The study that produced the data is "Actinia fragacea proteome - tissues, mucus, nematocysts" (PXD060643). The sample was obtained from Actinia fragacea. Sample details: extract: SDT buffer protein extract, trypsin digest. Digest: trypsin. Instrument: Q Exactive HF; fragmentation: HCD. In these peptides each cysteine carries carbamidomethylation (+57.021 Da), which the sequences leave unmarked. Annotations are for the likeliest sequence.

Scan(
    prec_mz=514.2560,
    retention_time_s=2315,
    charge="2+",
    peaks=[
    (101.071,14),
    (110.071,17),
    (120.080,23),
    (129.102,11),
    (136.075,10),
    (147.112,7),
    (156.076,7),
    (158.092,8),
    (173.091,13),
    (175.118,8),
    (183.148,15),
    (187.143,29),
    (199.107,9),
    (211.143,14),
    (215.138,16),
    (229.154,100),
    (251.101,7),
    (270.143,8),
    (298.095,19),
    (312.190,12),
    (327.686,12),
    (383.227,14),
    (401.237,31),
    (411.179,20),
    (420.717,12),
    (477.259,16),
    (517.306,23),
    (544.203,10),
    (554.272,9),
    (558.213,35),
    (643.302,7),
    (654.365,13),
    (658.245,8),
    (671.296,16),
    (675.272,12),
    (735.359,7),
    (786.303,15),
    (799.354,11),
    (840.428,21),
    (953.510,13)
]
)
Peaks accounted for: 229.154 [y2]; 298.095 [b2]; 411.179 [b3]; 558.213 [b4]; 671.296 [b5]; 799.354 [b6]; 211.143 [y2-H2O]; 735.359 [b6-CH4SO]; 643.302 [a5]; 101.071 [imm Q]; 110.071 [imm H]
Sequence: CHLM[Oxidation]IQPL
Conf.: 99%
Molecular formula: C44H74N12O12S2
Calculated mass: 1026.4991 Da
Error: -1.6 ppm
Bond coverage: 5 of 7
Cleavage: one end was not made by the enzyme